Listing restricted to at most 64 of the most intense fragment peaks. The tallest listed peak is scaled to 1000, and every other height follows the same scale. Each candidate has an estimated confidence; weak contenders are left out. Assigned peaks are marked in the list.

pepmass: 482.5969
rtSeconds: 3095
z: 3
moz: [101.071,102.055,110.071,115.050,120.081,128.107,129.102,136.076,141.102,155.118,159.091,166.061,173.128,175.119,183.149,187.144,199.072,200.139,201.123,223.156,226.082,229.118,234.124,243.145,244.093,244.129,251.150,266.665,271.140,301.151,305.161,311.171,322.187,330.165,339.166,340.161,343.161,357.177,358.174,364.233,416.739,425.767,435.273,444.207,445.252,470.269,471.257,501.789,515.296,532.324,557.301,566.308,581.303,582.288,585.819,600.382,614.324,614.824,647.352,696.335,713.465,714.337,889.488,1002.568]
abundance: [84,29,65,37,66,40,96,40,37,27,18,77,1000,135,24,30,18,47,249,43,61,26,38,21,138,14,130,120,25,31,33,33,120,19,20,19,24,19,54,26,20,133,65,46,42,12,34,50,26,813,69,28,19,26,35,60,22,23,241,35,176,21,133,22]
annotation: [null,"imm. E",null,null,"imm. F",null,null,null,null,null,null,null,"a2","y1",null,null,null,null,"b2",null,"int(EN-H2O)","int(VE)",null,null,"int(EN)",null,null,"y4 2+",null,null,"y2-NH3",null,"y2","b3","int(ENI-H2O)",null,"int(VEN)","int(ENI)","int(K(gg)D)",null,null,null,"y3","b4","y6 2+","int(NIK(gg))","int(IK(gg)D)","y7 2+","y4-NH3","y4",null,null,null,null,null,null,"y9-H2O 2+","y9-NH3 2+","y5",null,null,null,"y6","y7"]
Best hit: TVENIK(gg)DPLFR
Match confidence: 99%
Elemental formula: C64H104N18O20; Calculated monoisotopic mass: 1444.7674 Da; Matched intensity: 69%; Cleavages seen: 9 of 10; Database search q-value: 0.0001; Protein match: Cytoplasmic dynein 1 heavy chain 1 (Dync1h1, Q9JHU4); Protein positions: 4399-4409; Taxon: Mus musculus; Observed mass: 1444.769 Da

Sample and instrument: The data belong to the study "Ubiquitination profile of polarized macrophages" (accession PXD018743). organism=Mus musculus. Recorded for this sample: material: macrophages; treatment: lipopolysaccharide; extract: K-ε-GG ubiquitin remnant peptide enrichment. Digested with trypsin. The peptide ions were fragmented by HCD; the mass spectrometer was Q Exactive.